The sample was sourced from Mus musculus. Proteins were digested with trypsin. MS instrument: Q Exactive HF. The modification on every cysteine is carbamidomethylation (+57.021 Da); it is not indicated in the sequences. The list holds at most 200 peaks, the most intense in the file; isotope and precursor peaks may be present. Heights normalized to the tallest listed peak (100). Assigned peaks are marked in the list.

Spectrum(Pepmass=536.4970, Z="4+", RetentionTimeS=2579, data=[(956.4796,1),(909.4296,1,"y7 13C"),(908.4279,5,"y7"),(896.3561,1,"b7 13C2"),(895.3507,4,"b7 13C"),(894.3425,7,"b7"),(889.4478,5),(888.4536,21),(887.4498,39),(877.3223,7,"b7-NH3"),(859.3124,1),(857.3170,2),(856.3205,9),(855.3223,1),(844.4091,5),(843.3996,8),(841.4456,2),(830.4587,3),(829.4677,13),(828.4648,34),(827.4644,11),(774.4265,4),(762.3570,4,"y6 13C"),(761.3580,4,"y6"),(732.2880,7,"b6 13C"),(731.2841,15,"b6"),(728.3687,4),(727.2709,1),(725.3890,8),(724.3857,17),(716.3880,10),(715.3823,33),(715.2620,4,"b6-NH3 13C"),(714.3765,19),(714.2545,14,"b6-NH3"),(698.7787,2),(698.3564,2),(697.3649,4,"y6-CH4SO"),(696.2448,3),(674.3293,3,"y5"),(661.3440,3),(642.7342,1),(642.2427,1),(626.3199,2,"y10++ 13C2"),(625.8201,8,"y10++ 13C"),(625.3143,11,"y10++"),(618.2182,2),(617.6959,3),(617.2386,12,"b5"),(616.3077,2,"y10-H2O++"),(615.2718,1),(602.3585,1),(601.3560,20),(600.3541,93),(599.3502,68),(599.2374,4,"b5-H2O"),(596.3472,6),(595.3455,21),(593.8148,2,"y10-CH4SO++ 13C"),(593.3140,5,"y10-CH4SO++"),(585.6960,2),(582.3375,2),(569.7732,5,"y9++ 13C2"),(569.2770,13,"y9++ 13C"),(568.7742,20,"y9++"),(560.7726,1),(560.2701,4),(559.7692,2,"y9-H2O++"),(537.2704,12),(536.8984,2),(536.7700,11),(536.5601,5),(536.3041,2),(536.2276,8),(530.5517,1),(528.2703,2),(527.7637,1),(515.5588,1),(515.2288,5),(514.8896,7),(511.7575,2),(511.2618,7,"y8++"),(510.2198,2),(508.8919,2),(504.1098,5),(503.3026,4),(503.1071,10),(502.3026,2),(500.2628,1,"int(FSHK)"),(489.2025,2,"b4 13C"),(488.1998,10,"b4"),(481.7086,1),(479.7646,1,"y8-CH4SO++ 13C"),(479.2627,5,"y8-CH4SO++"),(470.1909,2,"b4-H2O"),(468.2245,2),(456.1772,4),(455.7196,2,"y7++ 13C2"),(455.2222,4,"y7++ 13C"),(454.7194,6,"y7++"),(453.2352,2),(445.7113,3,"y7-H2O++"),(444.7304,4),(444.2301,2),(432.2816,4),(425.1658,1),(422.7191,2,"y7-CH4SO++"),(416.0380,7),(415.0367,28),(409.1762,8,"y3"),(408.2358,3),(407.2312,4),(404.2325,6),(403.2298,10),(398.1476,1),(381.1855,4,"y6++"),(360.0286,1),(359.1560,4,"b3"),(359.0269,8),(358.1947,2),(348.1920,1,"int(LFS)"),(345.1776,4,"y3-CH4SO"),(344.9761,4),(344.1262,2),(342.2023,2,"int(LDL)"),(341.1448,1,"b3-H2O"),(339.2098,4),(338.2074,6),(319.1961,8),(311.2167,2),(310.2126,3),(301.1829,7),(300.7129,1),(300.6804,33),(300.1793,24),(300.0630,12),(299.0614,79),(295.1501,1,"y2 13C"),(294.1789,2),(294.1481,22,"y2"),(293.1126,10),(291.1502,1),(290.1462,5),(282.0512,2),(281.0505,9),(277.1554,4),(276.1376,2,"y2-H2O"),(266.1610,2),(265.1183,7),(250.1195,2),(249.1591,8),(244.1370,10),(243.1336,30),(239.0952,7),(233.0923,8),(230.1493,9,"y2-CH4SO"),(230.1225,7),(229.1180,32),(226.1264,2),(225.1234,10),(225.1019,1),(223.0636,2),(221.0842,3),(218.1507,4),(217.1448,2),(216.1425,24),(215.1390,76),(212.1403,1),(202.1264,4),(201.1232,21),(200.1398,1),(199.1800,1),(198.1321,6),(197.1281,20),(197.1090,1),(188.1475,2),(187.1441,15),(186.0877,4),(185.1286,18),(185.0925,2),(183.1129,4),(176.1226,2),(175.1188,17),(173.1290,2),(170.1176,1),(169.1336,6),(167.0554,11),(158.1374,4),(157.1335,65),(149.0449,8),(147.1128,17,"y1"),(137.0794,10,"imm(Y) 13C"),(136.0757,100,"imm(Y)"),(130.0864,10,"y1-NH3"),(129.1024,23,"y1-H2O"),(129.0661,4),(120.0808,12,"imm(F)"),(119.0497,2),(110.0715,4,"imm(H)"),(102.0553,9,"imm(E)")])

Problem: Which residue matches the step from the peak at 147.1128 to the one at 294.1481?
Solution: The spacing of 147.0353 matches methionine (M) with oxidation, whose residue mass is 147.0354.

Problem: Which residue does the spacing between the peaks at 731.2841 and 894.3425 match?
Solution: Observed difference: 163.0584. Matching residue: tyrosine (Y). Residue mass: 163.0633.

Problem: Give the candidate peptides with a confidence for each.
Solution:
1) KDDEENYLDLFSHKN[+0.9840]M[+15.9949]K (almost certain)

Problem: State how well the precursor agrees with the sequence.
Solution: +0.6 ppm, based on a calculated m/z of 536.4967.